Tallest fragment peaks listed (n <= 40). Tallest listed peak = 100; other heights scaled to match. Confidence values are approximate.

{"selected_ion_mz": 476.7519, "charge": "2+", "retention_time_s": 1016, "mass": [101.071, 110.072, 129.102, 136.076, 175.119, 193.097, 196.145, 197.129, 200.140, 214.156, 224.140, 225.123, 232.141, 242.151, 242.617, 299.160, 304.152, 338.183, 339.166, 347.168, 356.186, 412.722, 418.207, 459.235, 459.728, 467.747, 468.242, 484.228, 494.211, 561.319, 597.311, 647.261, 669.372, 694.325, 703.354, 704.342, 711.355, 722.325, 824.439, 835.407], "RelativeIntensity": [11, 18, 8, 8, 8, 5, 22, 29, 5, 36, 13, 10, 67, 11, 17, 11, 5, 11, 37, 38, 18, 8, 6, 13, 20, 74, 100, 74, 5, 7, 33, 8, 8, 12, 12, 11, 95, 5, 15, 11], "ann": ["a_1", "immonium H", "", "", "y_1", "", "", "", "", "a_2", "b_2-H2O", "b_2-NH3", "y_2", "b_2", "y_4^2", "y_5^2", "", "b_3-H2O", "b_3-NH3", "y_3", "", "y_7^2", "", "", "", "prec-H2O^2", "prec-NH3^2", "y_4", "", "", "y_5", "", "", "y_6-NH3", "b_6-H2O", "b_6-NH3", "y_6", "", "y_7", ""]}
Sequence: QLNLHDGR
P(correct): 0.99
PTMs: none | Molecular formula: C39H65N15O13 | Precursor error: +0.7 ppm | Matched intensity: 80% | Bond coverage: 7 of 7 | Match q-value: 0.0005 | Neutral mass: 951.489 Da | Stretches of unproven order: none

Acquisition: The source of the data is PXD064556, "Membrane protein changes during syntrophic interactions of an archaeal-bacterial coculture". Organisms in this study: Nitratidesulfovibrio vulgaris str. Hildenborough and Methanococcus maripaludis S2. Conditions of this sample: treatment: monoculture; material: whole cells; medium: CCMA medium, anaerobic, 37 °C; time: stationary phase. Peptides were generated by digestion with trypsin. Fragmentation by HCD; spectra measured on Orbitrap Exploris 480.